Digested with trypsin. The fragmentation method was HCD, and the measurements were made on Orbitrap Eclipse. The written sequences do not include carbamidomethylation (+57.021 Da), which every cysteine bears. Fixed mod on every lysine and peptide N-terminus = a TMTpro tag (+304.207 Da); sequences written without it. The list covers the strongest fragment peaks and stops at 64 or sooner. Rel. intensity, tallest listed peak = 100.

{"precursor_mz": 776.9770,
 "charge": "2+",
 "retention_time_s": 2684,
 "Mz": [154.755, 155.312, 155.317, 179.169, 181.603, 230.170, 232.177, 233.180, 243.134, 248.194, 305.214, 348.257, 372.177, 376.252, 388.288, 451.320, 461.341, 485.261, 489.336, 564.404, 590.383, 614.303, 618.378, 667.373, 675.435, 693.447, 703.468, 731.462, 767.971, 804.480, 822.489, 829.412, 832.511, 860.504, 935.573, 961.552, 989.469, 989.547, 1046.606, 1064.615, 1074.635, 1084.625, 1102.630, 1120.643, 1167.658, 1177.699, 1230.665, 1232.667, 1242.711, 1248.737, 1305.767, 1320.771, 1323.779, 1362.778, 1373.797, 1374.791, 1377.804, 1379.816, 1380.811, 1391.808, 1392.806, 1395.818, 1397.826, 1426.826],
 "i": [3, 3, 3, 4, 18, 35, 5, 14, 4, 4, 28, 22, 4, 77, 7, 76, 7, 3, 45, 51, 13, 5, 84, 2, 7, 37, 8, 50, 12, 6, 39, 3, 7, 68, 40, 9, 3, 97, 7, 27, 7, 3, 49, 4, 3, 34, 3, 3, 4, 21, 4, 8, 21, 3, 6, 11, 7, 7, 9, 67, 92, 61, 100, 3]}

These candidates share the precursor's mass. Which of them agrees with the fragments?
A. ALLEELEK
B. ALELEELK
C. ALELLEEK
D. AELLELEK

The answer is B. Matches among the b and y ions: 10 for A, 14 for B, 10 for C and 10 for D.

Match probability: 99%
Fragment assignments: 243.13 [int. LE], 305.21 [whole tag], 348.26 [a1], 372.18 [int. ELE], 376.25 [b1], 451.32 [y1], 461.34 [a2], 485.26 [int. LELE], 489.34 [b2], 564.40 [y2], 590.38 [a3], 618.38 [b3], 675.44 [y3-H2O], 693.45 [y3], 703.47 [a4], 731.46 [b4], 767.97 [parent-H2O²⁺], 804.48 [y4-H2O], 822.49 [y4], 832.51 [a5], 860.50 [b5], 935.57 [y5], 961.55 [a6], 989.55 [b6], 1046.61 [y6-H2O], 1064.62 [y6], 1074.64 [a7], 1084.63 [b7-H2O], 1102.63 [b7], 1177.70 [y7]